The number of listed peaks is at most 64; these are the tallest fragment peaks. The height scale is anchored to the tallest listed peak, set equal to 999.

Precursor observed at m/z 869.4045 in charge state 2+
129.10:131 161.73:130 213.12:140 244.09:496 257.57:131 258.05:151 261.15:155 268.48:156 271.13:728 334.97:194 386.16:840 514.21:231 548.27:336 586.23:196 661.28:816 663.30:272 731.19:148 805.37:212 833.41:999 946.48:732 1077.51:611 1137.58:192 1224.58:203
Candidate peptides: {"[Formyl]-EIDQFMLGLDGTENK": 0.90}
Modifications: formylation on the N-terminus
Elemental formula: C74H116N18O28S
Monoisotopic mass: 1736.7927 Da
Precursor mass error: +1.0 ppm
Matched intensity: 80%
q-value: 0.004
Precursor neutral mass: 1736.794 Da
Order not shown by the fragments: E1-I2, G8-L9, G11-E13, N14-K15
Explained peaks:
129.10	y1-H2O
244.09	int. DQ
261.15	y2
271.13	b2
386.16	b3
514.21	b4
548.27	y5
661.28	b5
663.30	y6
833.41	y8
946.48	y9
1077.51	y10
1224.58	y11

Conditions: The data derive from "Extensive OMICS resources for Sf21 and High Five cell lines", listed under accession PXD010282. The study's record names Spodoptera frugiperda and Trichoplusia ni. Conditions of this sample: strain: High Five; material: cells; extract: tryptic peptides, high pH reversed-phase prefractionated; method: MaxQuant Andromeda peak list, HCD FTMS. The peptides come from proteins digested with trypsin. Note that fragments of known charge are reported as if singly charged.